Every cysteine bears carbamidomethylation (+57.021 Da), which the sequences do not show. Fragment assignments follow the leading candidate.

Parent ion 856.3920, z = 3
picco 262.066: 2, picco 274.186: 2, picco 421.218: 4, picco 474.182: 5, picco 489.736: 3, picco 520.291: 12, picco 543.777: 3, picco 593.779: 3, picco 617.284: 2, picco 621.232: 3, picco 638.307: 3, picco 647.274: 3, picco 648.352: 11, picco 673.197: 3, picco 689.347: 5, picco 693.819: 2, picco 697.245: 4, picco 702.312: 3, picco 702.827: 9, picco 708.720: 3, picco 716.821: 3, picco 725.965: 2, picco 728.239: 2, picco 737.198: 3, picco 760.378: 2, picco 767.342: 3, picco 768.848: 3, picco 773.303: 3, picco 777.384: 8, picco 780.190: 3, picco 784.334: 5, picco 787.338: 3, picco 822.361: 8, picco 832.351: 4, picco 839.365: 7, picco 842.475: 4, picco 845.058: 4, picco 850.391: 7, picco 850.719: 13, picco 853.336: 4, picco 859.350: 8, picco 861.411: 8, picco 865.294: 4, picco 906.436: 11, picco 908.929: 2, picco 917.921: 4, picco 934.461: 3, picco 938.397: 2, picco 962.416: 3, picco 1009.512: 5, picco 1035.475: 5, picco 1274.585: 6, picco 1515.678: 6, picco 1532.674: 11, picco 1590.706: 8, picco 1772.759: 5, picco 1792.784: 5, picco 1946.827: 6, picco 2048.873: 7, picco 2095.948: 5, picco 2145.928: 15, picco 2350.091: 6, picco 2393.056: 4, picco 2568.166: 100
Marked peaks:
274.186,y2
421.218,y3
520.291,y4
648.352,y5
777.384,y6
906.436,y7
1035.475,y8
647.274,y10++
1590.706,y13
839.365,y14++
474.182,b4
1274.585,b11
702.312,b12++
1532.674,b13
2393.056,b20
760.378,y6-NH3
787.338,y13-NH3++
593.779,b10-NH3++
693.819,b12-NH3++
1515.678,b13-NH3
822.361,b14-H2O++
1772.759,b15-H2O
850.391,precursor-H2O+++
850.719,precursor-NH3+++
Peptide call: ESQEFLRSPEAEEEEEQVM[Oxidation]VR
How sure: 99%
Formula: C106H167N29O43S | Mass error: +1.9 ppm | Explained intensity: 36% | Cleavages seen: 13 of 20 | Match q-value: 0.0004 | Protein's organism: Mus musculus | Measured neutral mass: 2566.154 Da | Residues whose order the peaks leave open: E1-E4, F5-R7, P9-A11

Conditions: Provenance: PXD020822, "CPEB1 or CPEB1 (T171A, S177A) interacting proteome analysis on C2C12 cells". Species sampled: Mus musculus. Conditions of this sample: strain: C2C12; material: myoblast cells; treatment: mVenus antibody immunoprecipitation; time: 48 hours after transfection; medium: DMEM with 10% fetal bovine serum. The sample was digested using trypsin. Mass spectrometer: timsTOF Pro.